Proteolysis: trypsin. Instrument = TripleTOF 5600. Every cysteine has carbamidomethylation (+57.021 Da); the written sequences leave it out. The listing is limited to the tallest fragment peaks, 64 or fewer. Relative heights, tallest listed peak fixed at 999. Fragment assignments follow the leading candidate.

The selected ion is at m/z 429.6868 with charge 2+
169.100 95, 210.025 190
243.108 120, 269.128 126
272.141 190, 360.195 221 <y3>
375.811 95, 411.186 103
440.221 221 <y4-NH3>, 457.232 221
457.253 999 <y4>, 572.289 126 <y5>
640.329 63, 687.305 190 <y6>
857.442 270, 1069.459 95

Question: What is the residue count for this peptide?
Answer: 8 residues in total.

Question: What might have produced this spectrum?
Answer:
1) GNDDPANR | 99%

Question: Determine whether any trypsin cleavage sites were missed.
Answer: None present.

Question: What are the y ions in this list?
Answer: y3, y4, y5 and y6.